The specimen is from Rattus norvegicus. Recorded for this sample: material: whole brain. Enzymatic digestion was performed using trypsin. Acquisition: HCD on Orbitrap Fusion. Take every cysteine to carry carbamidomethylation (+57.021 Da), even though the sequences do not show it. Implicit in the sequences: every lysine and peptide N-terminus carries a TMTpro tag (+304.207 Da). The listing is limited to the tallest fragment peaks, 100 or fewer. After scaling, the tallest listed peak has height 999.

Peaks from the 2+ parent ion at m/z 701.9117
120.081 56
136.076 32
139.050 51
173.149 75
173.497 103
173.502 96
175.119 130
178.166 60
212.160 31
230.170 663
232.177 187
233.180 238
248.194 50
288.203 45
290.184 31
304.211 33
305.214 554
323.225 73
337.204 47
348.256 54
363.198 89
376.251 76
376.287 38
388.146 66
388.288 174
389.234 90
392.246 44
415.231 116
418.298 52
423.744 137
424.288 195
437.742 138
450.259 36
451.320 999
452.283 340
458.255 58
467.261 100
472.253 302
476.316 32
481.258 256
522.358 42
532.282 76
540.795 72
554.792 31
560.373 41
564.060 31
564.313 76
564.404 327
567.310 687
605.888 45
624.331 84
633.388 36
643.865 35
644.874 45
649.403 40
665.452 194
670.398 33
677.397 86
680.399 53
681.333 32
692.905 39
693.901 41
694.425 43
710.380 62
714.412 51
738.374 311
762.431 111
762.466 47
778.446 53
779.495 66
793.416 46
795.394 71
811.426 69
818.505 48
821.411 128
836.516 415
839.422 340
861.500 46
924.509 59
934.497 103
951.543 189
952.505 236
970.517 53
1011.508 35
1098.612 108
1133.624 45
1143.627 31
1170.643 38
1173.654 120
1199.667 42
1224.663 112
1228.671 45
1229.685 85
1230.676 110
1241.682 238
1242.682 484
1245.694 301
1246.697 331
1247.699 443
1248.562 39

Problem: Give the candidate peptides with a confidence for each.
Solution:
1. FDGNTLK	high, 99%

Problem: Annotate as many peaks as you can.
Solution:
ion	m/z
F immonium	120.081
whole tag	305.214
int(DGNT)	388.146
a_1	424.288
y_1	451.320
b_1	452.283
y_2	564.404
b_2	567.310
b_3	624.331
y_3	665.452
precursor-H2O++	692.905
a_4	710.380
b_4	738.374
y_4-NH3	762.466
y_4	779.495
a_5	811.426
y_5-H2O	818.505
b_5-H2O	821.411
y_5	836.516
b_5	839.422
a_6	924.509
b_6-H2O	934.497
y_6	951.543
b_6	952.505

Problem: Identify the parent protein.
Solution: NudC domain-containing protein 1 (Nudcd1, A0A9K3Y8F7), residues 420 to 426.